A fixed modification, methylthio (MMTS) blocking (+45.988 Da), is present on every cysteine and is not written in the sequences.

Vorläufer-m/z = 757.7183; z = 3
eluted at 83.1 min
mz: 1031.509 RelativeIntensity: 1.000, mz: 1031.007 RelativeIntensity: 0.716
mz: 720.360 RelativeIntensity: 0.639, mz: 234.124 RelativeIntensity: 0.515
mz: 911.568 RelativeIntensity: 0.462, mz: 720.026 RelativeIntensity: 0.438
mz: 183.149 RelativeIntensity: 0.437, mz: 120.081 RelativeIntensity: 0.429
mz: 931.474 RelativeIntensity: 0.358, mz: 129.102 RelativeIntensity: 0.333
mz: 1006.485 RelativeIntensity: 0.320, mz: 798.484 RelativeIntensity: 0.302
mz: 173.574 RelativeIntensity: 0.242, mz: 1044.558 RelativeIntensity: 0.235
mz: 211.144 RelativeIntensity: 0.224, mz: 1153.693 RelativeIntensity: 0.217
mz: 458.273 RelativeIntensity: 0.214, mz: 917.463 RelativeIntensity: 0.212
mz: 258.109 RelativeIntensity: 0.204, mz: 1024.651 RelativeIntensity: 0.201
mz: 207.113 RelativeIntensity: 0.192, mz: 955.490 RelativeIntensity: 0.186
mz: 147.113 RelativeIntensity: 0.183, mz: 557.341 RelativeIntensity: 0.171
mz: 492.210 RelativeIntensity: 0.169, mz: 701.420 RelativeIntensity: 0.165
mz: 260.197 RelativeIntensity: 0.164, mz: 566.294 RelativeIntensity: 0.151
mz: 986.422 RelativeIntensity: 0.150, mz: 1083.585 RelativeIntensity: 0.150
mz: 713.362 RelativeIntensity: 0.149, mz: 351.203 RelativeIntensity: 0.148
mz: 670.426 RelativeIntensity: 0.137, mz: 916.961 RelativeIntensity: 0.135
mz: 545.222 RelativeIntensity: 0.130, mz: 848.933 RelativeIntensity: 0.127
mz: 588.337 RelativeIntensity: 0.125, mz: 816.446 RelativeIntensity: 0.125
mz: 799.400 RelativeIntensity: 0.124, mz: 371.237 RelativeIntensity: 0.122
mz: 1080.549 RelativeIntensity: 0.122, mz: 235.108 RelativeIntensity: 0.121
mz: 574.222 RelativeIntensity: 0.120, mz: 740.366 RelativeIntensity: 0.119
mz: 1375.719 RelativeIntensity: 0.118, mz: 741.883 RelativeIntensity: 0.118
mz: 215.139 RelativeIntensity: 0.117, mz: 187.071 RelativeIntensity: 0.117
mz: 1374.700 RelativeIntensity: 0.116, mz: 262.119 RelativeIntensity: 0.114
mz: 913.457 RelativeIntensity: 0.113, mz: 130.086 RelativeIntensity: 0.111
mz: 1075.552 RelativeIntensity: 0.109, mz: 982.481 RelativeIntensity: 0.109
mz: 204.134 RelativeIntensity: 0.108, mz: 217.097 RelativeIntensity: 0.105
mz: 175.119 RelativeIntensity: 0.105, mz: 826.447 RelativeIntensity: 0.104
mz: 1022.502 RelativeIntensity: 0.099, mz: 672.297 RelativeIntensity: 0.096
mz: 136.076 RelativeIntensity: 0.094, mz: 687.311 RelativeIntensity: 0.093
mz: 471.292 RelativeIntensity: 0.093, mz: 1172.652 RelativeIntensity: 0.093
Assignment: LPPMSEELSDKIDDLAQEIK
How sure: firm
Mods: none | Precursor error: -0.9 ppm | Intensity explained: 49% | Cleavages seen: 13 of 19 | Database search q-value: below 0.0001 | Protein match: Laminin subunit alpha-2 (Lama2, Q60675) | Species: Mus musculus | Measured neutral mass: 2270.133 Da
Explained peaks:
y1-H2O 129.102
y1-NH3 130.086
y1 147.113
a2 183.149
b2 211.144
y2 260.197
internal PMSEE 574.222
y5 588.337
y6 701.420
y19+++ 720.026
y19+++ iso1 720.360
y7 816.446
y8-H2O 913.457
y16++ 916.961
y16++ iso1 917.463
y8 931.474
y17++ 982.481
b18++ 1006.485
y18-NH3++ 1022.502
y18++ 1031.007
y18++ iso1 1031.509
y9 1044.558
y10 1172.652
y12 1374.700

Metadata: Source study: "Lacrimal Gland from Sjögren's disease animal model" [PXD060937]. The material is from Mus musculus. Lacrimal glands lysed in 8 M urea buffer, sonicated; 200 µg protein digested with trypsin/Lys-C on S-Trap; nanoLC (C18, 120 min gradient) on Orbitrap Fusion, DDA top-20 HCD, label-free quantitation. The digesting enzyme was trypsin. Fragmentation by HCD; spectra measured on Orbitrap Fusion ETD.